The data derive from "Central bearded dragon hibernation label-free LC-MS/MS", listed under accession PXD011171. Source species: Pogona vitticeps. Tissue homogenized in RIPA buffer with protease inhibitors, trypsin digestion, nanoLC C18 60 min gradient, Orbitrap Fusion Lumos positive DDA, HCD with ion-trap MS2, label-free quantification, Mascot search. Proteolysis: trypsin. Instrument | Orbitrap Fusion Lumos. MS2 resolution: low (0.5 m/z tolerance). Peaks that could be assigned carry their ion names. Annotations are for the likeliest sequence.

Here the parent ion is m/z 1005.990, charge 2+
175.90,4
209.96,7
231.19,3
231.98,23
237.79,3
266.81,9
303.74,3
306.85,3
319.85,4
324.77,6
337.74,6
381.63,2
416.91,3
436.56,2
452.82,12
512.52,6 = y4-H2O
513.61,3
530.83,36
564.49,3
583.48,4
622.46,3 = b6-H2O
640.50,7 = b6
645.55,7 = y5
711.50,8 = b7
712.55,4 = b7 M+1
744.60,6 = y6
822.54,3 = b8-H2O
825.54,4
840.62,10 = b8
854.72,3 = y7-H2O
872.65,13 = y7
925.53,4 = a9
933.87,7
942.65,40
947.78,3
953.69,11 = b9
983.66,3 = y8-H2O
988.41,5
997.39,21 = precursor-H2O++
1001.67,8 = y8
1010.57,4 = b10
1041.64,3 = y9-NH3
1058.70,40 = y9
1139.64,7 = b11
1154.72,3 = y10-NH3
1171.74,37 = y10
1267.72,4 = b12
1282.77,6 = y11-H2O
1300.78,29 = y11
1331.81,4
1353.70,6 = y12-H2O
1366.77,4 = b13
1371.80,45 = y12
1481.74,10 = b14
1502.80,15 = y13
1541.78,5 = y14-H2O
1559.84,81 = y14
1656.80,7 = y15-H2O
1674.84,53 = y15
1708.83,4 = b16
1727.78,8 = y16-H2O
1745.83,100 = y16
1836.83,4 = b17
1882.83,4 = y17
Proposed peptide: KHADGMAELGEQVDNLQR - secure, 99%
Modified residues: none
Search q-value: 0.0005
Order not fixed by the main ion series: N15-L16